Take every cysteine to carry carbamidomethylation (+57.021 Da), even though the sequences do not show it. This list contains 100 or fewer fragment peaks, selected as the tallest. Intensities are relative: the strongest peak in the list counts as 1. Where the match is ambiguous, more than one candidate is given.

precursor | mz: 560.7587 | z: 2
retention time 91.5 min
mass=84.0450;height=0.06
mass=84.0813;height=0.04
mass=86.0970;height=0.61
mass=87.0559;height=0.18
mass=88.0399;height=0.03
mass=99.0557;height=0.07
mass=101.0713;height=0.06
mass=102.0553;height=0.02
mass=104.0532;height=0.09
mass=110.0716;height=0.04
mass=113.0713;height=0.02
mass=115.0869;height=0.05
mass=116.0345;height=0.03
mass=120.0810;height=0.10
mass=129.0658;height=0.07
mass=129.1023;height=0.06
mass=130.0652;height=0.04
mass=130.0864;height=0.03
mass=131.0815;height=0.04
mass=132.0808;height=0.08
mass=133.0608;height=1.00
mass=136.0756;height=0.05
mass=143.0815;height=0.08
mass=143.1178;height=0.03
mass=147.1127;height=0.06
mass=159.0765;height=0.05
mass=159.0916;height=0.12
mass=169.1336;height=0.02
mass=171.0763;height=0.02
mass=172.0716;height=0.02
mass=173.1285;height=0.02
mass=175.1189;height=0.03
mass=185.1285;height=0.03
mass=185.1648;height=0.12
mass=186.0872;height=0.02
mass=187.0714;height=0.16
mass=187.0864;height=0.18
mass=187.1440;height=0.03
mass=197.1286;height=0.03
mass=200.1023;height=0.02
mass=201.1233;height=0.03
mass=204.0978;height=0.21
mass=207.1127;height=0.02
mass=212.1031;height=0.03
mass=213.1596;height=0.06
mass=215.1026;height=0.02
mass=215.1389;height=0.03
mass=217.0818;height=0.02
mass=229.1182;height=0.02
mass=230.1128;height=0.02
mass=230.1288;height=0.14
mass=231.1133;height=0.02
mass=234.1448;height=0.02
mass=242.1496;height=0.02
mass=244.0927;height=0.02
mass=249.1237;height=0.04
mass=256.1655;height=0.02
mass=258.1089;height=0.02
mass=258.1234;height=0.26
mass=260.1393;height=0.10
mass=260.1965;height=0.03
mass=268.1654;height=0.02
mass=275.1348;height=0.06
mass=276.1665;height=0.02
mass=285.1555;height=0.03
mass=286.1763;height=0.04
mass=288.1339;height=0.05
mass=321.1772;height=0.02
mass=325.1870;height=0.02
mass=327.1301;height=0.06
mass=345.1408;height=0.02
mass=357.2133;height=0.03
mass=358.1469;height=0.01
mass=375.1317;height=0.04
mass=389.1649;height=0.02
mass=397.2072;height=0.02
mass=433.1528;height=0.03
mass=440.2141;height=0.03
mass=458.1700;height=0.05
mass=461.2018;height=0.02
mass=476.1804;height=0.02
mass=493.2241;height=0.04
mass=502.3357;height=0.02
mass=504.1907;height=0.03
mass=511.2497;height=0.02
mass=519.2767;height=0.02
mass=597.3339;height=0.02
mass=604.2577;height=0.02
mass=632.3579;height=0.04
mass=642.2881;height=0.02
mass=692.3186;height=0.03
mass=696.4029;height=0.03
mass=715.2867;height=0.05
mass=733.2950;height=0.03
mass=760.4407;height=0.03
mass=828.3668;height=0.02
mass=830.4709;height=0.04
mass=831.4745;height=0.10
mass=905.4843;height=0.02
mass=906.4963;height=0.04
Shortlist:
* AWMDQTIAAN 99%
Modified residues: none; Chemical formula: C48H73N13O16S; Precursor mass error: +0.8 ppm; Bond coverage: 7 of 9; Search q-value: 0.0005; Protein match: chymotrypsin (LOC127351039, A0A8C4GRJ5); Location: 254-263; Species: Dicentrarchus labrax; Measured neutral mass: 1119.503 Da; Stretches of unproven order: A1-W2, Q5-T6
Explained peaks: 84.05 (imm. Q-NH3), 86.10 (imm. L/I), 87.06 (imm. N), 88.04 (imm. D), 101.07 (imm. Q), 104.05 (imm. M), 115.09 (internal-AA-CO), 116.03 (y1-NH3+), 133.06 (y1+), 143.08 (internal-AA), 159.09 (imm. W), 185.13 (internal-IA), 186.09 (y2-H2O+), 187.07 (y2-NH3+), 187.14 (internal-TI-CO), 197.13 (internal-TI-H2O), 204.10 (y2+), 212.10 (internal-QT-H2O), 215.14 (internal-TI), 230.11 (internal-QT), 230.13 (a2+), 244.09 (internal-DQ), 256.17 (internal-IAA), 258.11 (y3-NH3+), 258.12 (b2+), 268.17 (internal-TIA-H2O), 275.13 (y3+), 286.18 (internal-TIA), 327.13 (internal-DQT-H2O), 345.14 (internal-DQT), 357.21 (internal-TIAA), 375.13 (internal-MDQ), 389.16 (b3+), 433.15 (internal-WMD), 476.18 (internal-MDQT), 504.19 (b4+), 715.29 (b6-H2O+), 733.30 (b6+), 828.37 (b7-H2O+)

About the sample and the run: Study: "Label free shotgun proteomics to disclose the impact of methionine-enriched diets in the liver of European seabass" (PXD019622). The sample under study is from Dicentrarchus labrax. Protein digestion was performed with trypsin. Recorded on Q Exactive.